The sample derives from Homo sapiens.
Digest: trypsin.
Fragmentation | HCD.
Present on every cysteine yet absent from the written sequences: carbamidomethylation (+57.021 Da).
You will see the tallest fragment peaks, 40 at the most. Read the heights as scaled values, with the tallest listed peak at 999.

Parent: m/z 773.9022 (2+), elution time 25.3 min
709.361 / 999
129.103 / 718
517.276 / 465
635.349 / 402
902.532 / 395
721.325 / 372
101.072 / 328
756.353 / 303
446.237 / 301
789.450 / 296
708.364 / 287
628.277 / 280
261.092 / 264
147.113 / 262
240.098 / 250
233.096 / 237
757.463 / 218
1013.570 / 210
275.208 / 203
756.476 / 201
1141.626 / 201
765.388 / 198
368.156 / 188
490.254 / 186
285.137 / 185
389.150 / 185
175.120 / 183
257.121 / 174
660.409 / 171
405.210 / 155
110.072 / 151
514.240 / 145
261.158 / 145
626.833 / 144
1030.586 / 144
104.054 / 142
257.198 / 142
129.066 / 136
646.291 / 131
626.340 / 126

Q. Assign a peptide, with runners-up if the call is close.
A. MEQQQLEEQKKK (confidence 99%)

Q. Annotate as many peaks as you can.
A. imm Q 101.072, imm M 104.054, y1-18 129.103, y1 147.113, a2 233.096, y2-18 257.198, b2 261.092, y2 275.208, b3 389.150, y10-17^2 635.349, y5 660.409, parent-17^2 765.388, y6 789.450, y7 902.532, y8-17 1013.570, y8 1030.586, y9-17 1141.626

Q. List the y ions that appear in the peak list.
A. y1, y2, y5, y6, y7 and y8.